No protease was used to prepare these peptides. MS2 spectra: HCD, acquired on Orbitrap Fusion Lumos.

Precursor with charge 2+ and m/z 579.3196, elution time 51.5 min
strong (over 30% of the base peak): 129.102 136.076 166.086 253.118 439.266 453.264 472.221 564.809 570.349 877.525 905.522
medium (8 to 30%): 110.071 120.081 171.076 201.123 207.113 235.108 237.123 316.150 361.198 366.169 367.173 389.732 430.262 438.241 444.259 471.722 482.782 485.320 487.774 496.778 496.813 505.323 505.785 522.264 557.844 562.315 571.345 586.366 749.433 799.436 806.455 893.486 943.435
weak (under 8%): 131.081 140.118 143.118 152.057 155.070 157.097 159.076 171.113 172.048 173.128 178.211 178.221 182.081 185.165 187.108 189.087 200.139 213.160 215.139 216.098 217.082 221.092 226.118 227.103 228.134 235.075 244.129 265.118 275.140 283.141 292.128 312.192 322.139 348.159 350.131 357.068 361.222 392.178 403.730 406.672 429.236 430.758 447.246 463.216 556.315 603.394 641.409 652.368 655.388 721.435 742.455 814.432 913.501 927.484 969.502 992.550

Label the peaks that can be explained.
y1 at 166.086; y2 at 253.118; b4 at 485.320; b5 at 586.366; b6 at 749.433; b7 at 806.455; b7^2+ at 403.730; b8 at 905.522; b8^2+ at 453.264; b9 at 992.550; b9^2+ at 496.778; y2-H2O at 235.108; b8-H2O^2+ at 444.259; b9-H2O^2+ at 487.774; a6 at 721.435; a8 at 877.525; int. GVS-H2O at 226.118; int. GVS at 244.129; int. TYG at 322.139; immonium F at 120.081; immonium Y at 136.076

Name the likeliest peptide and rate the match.
RSLKTYGVSF (very high, 99%)